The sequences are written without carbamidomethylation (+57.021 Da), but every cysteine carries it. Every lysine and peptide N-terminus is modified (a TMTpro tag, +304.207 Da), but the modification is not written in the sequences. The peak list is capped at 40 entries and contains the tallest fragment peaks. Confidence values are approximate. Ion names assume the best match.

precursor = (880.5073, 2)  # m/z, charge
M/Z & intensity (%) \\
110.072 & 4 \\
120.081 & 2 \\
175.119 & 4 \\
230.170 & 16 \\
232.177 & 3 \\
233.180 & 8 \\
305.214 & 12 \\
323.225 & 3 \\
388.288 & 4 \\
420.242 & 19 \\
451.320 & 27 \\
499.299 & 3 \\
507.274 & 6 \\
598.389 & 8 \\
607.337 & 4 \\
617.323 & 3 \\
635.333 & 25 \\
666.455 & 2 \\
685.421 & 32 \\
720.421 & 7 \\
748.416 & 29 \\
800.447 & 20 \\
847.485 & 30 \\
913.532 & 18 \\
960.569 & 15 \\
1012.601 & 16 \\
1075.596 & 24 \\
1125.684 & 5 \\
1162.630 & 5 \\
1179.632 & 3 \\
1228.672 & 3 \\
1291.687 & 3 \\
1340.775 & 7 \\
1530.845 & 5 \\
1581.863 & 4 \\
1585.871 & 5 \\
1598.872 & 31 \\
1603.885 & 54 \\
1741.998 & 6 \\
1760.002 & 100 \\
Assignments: y(1) (451.320), y(2) (598.389), y(3) (685.421), y(4) (800.447), y(5) (913.532), y(6) (1012.601), y(7) (1125.684), y(9) (1340.775), b(1) (420.242), b(2) (507.274), b(3) (635.333), b(4) (748.416), b(5) (847.485), b(6) (960.569), b(7) (1075.596), b(8) (1162.630), b(3)-18 (617.323), b(9)-18 (1291.687), a(3) (607.337), a(4) (720.421), precursor (1760.002), F immonium (120.081), intact tag (305.214)
Peptide candidates:
1) DSQIVIDSFK (prob. 99%)
Modified residues: only the fixed ones
Formula: C67[13C]14H132N14[15N]4O24
Monoisotopic mass: 1759.0013 Da
Precursor error: -0.7 ppm
Share of listed intensity explained: 73%
Cleavages seen: 9 of 9
Organism: Python bivittatus
Observed mass: 1759.000 Da

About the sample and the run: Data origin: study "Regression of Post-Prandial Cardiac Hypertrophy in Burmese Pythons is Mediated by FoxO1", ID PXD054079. Organism of origin: Python bivittatus. Ventricle lysed in SDS buffer, reduced/alkylated, SP3 digestion with Lys-C/trypsin, TMTpro 16-plex labelling, high-pH reversed-phase fractionation into 12 fractions, nano C18 LC on Q Exactive HF-X, HCD MS2 data-dependent top-15. Experimental condition: material: heart ventricle tissue; mixed: pooled feeding timepoints (TMT multiplex). The peptides result from digestion with trypsin. The instrument in this experiment was Q Exactive HF-X. Fragment peaks have been charge-reduced to 1+ wherever their charge could be determined.